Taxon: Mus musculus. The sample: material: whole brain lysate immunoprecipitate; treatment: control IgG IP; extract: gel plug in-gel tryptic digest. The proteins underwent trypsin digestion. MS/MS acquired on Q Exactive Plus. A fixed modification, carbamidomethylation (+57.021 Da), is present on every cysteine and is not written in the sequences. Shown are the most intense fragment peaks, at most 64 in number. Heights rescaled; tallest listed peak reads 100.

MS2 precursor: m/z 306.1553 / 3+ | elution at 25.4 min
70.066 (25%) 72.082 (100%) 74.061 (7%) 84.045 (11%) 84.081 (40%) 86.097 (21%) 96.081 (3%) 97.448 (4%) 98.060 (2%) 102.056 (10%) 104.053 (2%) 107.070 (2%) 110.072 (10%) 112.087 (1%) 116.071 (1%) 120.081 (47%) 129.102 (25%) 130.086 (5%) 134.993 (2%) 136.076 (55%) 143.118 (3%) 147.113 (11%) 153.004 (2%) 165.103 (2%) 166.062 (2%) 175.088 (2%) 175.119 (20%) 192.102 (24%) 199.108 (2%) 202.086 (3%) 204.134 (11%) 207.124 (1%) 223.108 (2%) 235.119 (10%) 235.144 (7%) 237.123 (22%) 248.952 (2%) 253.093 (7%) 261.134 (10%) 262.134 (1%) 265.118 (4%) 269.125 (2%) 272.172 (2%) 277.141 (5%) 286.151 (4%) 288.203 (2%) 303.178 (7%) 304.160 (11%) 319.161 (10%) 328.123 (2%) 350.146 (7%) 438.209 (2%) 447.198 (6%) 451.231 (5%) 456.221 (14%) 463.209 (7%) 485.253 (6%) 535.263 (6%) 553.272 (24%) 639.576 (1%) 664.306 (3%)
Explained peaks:
147.113  y1 +K
74.061  y1²⁺
204.134  y2 +G
319.161  y3 +D
456.221  y4 +H
553.272  y5 +P
277.141  y5²⁺
129.102  y1-H2O
130.086  y1-NH3
438.209  y4-H2O
535.263  y5-H2O
235.144  a2
199.108  TP internal
207.124  PH-CO internal
235.119  PH internal
237.123  YT-CO internal
253.093  HD internal
265.118  YT internal
350.146  PHD internal
70.066  immonium P
72.082  immonium V
84.081  immonium K-NH3
110.072  immonium H
136.076  immonium Y
Call: VYTPHDGK (prob. 99%)
Molecular formula: C41H61N11O13
Calculated monoisotopic mass: 915.4450 Da
Mass error: -1.0 ppm
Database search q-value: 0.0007
Protein: Spectrin beta chain, erythrocytic (Sptb, P15508)
Location: 380-387
Precursor neutral mass: 915.444 Da
Stretches of unproven order: V1-T3